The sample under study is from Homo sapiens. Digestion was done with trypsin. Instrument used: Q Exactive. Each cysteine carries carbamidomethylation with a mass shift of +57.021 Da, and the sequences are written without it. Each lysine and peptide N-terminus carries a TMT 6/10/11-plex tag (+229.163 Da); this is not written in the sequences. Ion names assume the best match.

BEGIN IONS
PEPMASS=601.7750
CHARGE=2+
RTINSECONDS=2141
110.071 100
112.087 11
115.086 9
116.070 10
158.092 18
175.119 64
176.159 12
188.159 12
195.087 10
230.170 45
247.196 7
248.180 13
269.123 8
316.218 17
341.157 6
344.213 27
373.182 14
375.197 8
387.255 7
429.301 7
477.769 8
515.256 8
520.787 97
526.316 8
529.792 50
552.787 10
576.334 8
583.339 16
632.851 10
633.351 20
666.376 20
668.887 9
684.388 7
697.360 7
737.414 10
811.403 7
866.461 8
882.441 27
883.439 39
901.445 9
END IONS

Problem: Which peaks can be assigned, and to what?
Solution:
- y1 +R, 175.119
- y3 +AE, 375.197
- b1 +N, 344.213
- y1-NH3, 158.092
- y5-CH4SO, 515.256
- b3-H3PO4, 526.316
- b4-H3PO4, 583.339
- a1, 316.218
- a2, 429.301
- prec-H3PO4 2+, 552.787
- immonium R-NH3, 112.087
- tag ion, 230.170

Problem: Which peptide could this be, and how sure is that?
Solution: {"NLS[Phospho]GM[Oxidation]AER": 0.99}

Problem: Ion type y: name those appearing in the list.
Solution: y1 and y3.

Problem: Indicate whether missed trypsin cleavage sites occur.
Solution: Count: 0.